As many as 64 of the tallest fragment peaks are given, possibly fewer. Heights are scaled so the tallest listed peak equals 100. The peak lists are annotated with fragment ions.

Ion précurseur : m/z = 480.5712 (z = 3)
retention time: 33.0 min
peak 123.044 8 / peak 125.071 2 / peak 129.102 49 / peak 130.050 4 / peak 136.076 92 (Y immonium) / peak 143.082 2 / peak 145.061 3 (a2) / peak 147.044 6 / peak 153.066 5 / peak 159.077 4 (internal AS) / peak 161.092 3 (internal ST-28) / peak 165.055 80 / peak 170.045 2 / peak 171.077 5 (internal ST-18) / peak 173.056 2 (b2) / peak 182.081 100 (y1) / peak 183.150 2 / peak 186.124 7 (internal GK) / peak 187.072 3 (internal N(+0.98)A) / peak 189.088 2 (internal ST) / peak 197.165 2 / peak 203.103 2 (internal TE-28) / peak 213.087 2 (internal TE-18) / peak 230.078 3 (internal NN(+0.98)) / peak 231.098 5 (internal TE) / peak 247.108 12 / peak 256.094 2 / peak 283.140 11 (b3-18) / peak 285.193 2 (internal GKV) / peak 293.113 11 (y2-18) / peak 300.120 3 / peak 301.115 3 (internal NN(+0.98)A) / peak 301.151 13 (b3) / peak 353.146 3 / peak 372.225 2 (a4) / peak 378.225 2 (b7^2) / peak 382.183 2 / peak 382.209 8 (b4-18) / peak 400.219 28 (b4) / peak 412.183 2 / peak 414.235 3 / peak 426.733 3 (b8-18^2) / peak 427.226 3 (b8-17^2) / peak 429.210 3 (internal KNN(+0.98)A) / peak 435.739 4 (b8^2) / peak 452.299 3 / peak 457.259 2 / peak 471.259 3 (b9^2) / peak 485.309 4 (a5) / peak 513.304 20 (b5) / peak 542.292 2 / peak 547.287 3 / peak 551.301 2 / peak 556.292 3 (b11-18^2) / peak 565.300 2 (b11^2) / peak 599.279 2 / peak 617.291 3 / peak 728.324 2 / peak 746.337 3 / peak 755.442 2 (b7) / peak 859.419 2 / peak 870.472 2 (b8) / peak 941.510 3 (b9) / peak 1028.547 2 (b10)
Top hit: DGKVIKNN(+0.98)ASTEY
Estimated confidence: 0.98
Other candidates: none in contention
Modified residues: deamidation on N8
Elemental formula: C61H98N16O24
Precursor error: -1.5 ppm
Cleavages seen: 10 of 12
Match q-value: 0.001
Taxon: Trichoplusia ni
Precursor neutral mass: 1438.692 Da

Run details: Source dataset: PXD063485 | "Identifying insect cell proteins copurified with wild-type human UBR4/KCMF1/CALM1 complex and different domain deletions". Species sampled: Trichoplusia ni. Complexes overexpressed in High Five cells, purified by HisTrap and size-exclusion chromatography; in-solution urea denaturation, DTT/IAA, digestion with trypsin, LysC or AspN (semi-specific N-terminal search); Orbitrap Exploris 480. Conditions of this sample: strain: High Five cells; material: purified recombinant human UBR4/KCMF1/CALM1 complex with copurified insect proteins; extract: HisTrap affinity and size-exclusion purification. Digestion: Asp-N. The spectra come from Orbitrap Exploris 480, and fragmentation was by HCD.